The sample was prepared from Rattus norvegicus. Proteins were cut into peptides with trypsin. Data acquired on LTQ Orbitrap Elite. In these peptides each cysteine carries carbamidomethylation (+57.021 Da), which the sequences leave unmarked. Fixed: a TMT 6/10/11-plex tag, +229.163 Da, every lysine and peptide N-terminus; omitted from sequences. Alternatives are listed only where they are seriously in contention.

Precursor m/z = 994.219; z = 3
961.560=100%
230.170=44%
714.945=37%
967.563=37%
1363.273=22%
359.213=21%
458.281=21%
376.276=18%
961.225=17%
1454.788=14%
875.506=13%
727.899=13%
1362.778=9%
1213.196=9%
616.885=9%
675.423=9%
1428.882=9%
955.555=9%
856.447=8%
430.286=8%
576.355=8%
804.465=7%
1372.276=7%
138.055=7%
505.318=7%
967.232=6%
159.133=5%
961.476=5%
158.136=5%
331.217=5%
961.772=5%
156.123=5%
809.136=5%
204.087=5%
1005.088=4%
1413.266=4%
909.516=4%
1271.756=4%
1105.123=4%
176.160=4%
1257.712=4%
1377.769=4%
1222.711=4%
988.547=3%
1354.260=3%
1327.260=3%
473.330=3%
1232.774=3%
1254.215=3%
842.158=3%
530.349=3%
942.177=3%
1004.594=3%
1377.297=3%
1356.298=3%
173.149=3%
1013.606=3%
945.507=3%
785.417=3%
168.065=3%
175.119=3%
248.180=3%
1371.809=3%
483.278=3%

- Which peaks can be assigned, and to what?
  - 961.560: precursor-H3PO4³⁺
- 230.170: intact tag
- 714.945: y9²⁺
- 359.213: b1
- 458.281: b2
- 376.276: y1
- 1454.788: b9-H3PO4
- 875.506: y6
- 727.899: b9-H3PO4²⁺
- 1213.196: y16-H3PO4²⁺
- 616.885: y7²⁺
- 675.423: y4
- 1428.882: y9
- 430.286: a2
- 576.355: y3
- 804.465: y5
- 505.318: y2
- 331.217: a1
- 1005.088: b12-H3PO4²⁺ isotope
- 1257.712: b7
- 988.547: precursor-NH3³⁺
- 1004.594: b12-H3PO4²⁺

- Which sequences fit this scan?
  EVPSKEEQS(ph)PVKAEVAEK 0.98

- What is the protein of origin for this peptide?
  Microtubule-associated protein 1B (Map1b, P15205), residues 606 to 623.

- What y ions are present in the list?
  y1, y2, y3, y4, y5, y6, y7 and y9.

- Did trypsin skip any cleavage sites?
  2; cleavage was missed after K5 and K12.